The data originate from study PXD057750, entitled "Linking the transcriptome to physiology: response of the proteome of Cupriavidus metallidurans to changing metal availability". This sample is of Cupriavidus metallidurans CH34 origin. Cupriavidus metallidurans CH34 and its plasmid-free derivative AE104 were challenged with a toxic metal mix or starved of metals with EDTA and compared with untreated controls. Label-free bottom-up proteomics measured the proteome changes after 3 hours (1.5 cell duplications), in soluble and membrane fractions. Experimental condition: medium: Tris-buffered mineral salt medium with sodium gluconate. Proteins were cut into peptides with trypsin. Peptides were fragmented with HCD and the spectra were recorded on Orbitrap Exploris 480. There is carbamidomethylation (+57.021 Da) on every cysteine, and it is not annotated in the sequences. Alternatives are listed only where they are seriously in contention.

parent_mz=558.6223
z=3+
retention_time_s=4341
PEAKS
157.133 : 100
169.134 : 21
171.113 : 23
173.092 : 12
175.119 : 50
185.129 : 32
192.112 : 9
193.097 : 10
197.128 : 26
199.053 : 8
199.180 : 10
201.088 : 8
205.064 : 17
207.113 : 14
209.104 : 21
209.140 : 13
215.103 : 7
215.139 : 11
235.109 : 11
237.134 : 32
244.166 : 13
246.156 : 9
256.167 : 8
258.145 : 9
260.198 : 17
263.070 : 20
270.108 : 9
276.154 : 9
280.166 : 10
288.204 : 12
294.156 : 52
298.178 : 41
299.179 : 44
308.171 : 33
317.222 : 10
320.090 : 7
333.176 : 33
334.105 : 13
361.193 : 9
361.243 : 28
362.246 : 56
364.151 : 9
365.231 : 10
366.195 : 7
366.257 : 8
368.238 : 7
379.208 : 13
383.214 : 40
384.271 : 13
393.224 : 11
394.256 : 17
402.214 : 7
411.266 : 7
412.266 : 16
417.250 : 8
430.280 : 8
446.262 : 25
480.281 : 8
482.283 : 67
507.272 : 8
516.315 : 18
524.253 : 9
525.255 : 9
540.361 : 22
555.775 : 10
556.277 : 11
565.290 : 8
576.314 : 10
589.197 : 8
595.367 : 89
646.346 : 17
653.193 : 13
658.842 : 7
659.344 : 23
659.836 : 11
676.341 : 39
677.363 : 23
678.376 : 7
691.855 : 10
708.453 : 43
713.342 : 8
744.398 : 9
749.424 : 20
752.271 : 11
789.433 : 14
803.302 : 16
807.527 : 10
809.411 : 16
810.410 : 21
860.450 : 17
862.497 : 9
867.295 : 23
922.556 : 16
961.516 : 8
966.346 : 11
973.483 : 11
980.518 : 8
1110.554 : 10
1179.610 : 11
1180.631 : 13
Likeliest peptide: TPDGKDVTALCVELR
Estimated probability: 90%
PTMs: only the fixed ones
Molecular formula: C70H120N20O25S
Monoisotopic mass: 1672.8454 Da
Mass error: -0.2 ppm
Bonds covered: 7 of 14
Source protein: Uncharacterized protein (Rmet_3211, Q1LIE3)
Location: 70-84
Taxon: Cupriavidus metallidurans
Annotated peaks: [(171.11, "a2"), (175.12, "y1"), (288.20, "y2"), (417.25, "y3"), (516.32, "y4"), (676.34, "y5"), (713.34, "b7"), (789.43, "y6"), (961.52, "y8"), (980.52, "b10-18")]
Apparently also in the isolation window: M[Oxidation]GEM[Oxidation]GDVDVLLVHAR/3 at m/z 558.60, with b2 205.06, y2 246.16, b3 334.11, y3 383.21, y4 482.28, y5 595.37, b6 653.19, y6 708.45, y7 807.53, y8 922.56